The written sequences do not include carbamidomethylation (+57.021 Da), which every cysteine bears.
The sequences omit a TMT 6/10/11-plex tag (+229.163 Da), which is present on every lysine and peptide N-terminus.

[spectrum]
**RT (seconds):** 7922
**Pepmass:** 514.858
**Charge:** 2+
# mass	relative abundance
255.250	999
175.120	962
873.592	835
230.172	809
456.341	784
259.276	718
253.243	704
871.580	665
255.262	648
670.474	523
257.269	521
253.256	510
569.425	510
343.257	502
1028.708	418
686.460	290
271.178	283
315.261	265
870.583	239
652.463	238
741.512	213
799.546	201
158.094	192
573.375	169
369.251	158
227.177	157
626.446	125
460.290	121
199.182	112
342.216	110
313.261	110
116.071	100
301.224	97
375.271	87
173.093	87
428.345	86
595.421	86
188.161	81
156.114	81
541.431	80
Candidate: LLITALR
Confidence: 99%
Bond coverage: 6 of 6 | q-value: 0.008 | Organism: Mytilus galloprovincialis | Residues whose order the peaks leave open: none
Fragment assignments: 175.12 = y1, 230.17 = tag ion, 456.34 = b2, 670.47 = b4, 569.43 = b3, 343.26 = b1, 1028.71 = prec, 686.46 = y6, 271.18 = y2-NH3, 315.26 = a1, 652.46 = b4-H2O, 741.51 = b5, 158.09 = y1-NH3, 573.38 = y5, 460.29 = y4, 342.22 = y3-NH3, 428.35 = a2, 541.43 = a3

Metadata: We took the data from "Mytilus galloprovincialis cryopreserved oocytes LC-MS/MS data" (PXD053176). The biological source of the sample is Mytilus galloprovincialis. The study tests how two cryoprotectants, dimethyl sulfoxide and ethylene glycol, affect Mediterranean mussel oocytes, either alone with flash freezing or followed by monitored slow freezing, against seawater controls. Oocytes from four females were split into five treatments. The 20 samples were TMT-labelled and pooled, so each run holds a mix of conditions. The sample: material: oocytes; multiplexed conditions: seawater control, DMSO 1.5 M, ethylene glycol 1.5 M, each cryoprotectant with flash freezing or monitored slow freezing; fraction: 8. The proteins underwent trypsin digestion. Data acquired on LTQ Orbitrap Elite.